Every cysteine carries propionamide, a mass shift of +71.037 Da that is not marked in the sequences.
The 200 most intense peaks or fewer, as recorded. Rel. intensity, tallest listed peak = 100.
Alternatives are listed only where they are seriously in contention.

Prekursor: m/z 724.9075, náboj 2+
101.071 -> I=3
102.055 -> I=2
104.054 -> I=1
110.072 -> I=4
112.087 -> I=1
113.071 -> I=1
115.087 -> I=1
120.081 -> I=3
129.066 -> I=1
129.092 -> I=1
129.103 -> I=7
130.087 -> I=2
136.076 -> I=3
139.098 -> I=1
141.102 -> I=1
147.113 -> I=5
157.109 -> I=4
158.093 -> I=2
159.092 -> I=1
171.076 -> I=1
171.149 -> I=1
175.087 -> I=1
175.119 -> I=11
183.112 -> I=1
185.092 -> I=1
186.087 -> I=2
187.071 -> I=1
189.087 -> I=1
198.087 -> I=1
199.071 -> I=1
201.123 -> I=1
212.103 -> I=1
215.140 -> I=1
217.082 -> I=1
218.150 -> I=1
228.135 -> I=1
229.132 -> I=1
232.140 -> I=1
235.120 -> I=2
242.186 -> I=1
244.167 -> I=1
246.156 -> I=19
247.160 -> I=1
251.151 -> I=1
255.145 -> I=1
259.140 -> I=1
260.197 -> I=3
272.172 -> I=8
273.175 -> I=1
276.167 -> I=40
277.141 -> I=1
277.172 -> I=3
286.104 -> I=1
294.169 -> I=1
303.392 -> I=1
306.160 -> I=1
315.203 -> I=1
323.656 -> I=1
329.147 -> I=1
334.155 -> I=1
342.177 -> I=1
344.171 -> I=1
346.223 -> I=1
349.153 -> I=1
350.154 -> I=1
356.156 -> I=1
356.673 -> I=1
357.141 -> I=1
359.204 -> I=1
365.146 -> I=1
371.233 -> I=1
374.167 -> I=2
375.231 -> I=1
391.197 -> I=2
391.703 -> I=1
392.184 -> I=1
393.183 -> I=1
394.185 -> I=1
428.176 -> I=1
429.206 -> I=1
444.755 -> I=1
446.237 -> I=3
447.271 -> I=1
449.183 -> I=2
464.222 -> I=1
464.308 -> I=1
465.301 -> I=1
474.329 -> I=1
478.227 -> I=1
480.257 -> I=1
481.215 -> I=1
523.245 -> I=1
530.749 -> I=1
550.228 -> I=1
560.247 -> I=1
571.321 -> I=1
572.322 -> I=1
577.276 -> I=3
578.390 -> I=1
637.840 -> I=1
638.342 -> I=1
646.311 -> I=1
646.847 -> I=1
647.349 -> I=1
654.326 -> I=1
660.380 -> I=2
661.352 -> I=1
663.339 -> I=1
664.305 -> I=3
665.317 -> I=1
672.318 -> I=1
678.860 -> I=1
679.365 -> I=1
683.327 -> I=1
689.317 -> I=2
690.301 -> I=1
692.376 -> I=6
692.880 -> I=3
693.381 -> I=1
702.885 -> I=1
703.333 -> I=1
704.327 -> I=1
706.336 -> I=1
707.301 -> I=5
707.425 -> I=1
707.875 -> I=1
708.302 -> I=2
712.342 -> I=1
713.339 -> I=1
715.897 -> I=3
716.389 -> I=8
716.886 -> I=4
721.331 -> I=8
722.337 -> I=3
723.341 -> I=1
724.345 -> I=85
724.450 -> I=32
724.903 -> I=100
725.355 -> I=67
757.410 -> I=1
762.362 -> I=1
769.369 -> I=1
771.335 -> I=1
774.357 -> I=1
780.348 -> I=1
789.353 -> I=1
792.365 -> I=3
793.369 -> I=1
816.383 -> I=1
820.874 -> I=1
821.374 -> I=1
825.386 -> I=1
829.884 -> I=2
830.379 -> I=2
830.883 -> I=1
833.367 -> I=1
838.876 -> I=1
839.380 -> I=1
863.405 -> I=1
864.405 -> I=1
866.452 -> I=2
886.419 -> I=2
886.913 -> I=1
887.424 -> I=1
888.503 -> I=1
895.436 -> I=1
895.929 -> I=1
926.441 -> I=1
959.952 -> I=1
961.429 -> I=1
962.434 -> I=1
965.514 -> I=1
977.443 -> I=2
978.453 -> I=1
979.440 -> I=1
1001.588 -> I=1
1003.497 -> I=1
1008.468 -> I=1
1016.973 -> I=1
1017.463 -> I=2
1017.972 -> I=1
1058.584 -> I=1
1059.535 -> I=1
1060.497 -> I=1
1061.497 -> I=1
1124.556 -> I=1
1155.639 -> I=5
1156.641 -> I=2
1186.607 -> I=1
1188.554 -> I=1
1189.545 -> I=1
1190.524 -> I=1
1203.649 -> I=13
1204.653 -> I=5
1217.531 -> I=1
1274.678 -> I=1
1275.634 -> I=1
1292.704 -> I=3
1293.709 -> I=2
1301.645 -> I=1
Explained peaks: 175.119 y1 +R, 246.156 y2 +A, 660.380 y6, 757.410 y7 +P, 1058.584 y10 +STL, 1155.639 y11 +P, 1292.704 y12 +H, 646.847 y12++, 294.169 b2 +RH, 692.376 b6, 888.503 b8 +PV, 444.755 b8++, 1001.588 b9 +I, 1203.649 b11 +SD, 1274.678 b12 +A, 637.840 b12++, 157.109 y1-H2O, 158.093 y1-NH3, 229.132 y2-NH3, 277.141 b2-NH3, 1186.607 b11-NH3, 715.897 precursor-H2O++, 716.389 precursor-NH3++, 724.903 precursor++, 110.072 immonium H, 112.087 immonium R-NH3, 247.160 y2 isotope, 638.342 b12++ isotope, 647.349 y12++ isotope, 693.381 b6 isotope, 716.886 precursor-NH3++ isotope, 1156.641 y11 isotope, 1204.653 b11 isotope, 1293.709 y12 isotope
Rank 1: RHPSTLPVISDAR (firm)
Mods: none
Precursor error: +7.5 ppm
Explained intensity: 33%
Protein's organism: Homo sapiens
Order taken from the database: S4-L6, S10-D11

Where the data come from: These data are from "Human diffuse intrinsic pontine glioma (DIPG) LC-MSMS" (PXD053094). The sample originates from Homo sapiens. Sample conditions: material: anti-Flag immunoprecipitate from whole-cell lysate; extract: Flag affinity pull-down, SDS-PAGE gel bands. Proteins were proteolysed with trypsin. Run on Q Exactive HF, fragmented with HCD.